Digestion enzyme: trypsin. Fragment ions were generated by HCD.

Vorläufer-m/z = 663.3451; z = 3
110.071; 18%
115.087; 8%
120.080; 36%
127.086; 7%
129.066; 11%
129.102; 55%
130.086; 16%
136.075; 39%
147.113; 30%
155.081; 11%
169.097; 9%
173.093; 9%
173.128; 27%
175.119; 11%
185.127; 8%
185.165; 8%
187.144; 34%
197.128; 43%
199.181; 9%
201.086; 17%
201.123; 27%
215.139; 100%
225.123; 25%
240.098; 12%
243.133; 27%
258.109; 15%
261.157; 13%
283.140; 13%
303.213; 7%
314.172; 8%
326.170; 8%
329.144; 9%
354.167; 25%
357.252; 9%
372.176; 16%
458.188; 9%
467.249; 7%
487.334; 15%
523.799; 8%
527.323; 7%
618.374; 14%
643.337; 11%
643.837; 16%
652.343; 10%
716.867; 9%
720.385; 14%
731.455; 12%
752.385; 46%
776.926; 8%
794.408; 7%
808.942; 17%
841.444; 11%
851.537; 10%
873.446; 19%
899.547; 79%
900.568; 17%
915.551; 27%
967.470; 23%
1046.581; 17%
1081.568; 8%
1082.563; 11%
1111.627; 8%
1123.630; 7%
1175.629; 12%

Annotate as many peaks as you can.
- y(1)-H2O, 129.102
- y(1)-NH3, 130.086
- y(1), 147.113
- int. PA, 169.097
- int. AE-CO, 173.093
- int. IA, 185.127
- int. AE, 201.086
- a(2), 215.139
- b(2)-H2O, 225.123
- int. EQ-H2O, 240.098
- b(2), 243.133
- int. EQ, 258.109
- y(2), 303.213
- int. EIA, 314.172
- int. AEQ, 329.144
- b(3)-H2O, 354.167
- b(3), 372.176
- int. AEQE, 458.188
- b(4)-H2O, 467.249
- y(4), 487.334
- y(9)++, 523.799
- y(5), 618.374
- y(11)-H2O++, 643.337
- y(11)-NH3++, 643.837
- y(11)++, 652.343
- y(12)++, 716.867
- y(13)-CH4SO++, 720.385
- y(6), 731.455
- y(13)++, 752.385
- y(15)-CH4SO++, 841.444
- y(15)++, 873.446
- y(8), 899.547
- y(9), 1046.581
- y(10)-CH4SO, 1111.627
- y(10), 1175.629

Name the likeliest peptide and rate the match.
EIEIAEQEM(+15.99)PALMALRK
Chance of being right: 99%

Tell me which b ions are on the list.
b2 and b3.